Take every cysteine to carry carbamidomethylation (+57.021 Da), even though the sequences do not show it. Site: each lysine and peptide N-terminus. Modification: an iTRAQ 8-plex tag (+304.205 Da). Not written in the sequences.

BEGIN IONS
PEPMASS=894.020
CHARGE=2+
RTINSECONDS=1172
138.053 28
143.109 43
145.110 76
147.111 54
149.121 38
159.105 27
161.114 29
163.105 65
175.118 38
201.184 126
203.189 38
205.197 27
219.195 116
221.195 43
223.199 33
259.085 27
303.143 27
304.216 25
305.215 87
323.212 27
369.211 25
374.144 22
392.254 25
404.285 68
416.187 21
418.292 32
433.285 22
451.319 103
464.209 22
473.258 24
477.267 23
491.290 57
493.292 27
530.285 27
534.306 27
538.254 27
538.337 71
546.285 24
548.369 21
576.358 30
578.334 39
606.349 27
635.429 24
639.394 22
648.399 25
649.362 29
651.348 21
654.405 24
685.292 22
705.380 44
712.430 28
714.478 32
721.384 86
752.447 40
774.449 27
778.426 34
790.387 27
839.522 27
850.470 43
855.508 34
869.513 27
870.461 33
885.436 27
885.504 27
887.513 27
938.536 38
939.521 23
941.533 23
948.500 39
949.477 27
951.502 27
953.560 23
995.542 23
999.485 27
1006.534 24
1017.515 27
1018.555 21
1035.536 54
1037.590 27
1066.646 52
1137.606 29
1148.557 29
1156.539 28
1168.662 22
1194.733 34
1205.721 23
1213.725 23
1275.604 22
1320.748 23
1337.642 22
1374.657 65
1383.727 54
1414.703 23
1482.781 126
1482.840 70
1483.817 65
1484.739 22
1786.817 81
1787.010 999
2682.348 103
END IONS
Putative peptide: VSDDLNSITSK (probable, 90%)
Modified residues: only the fixed ones
Chemical formula: C62[13C]14H131N19[15N]2O27
Theoretical neutral mass: 1785.9934 Da
Intensity explained: 35%
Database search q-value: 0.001
Peak assignments: {"tag ion": 305.215, "b1": 404.285, "y1": 451.319, "b3": 606.349, "y3": 639.394, "b4": 721.384, "y5": 839.522, "p-NH3 2+": 885.504, "b6": 948.500, "y6": 953.560, "b7-H2O": 1017.515, "b7": 1035.536, "y7": 1066.646, "y10": 1383.727, "p": 1787.010}

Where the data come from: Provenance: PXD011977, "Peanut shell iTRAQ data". The sample derives from Arachis hypogaea. Experimental condition: run type: fraction series; material: shell; extract: high-pH reversed-phase peptide fraction; itraq channels: mixed treatment conditions. The protein sample was treated with trypsin for digestion. Analysis was carried out on TripleTOF 5600.